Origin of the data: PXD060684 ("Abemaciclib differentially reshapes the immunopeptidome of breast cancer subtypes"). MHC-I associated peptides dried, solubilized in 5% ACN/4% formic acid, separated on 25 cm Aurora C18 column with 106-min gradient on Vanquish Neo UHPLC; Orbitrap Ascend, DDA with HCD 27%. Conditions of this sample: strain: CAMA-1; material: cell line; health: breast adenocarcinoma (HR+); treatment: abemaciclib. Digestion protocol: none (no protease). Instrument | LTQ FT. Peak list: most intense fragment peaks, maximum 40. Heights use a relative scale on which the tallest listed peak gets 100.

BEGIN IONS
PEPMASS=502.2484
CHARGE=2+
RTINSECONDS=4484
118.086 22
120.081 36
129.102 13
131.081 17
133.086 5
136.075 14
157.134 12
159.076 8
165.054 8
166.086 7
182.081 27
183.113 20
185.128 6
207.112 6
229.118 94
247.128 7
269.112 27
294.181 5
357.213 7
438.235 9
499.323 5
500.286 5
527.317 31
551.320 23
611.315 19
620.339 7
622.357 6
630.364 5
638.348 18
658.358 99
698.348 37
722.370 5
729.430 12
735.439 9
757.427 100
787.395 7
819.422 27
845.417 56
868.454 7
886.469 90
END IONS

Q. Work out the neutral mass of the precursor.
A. A neutral mass of 1002.482 Da follows from (m/z − 1.00728) × 2.

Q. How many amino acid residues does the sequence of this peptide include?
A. Number of residues: 9.

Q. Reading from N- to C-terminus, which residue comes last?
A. F = phenylalanine.

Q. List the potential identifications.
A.
  SAFSGPYKF 99%

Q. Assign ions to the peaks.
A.
m/z 120.08: immonium F
m/z 131.08: a2+
m/z 136.08: immonium Y
m/z 159.08: b2+
m/z 166.09: y1+
m/z 294.18: y2+
m/z 611.32: y5+
m/z 698.35: y6+
m/z 845.42: y7+
Another precursor seems to contribute: KEGLVMVEV, 2+, precursor 502.28. Ions: y1+ 118.09, y2+ 247.13, b5+ 527.32, b6+ 658.36, b7+ 757.43, b8+ 886.47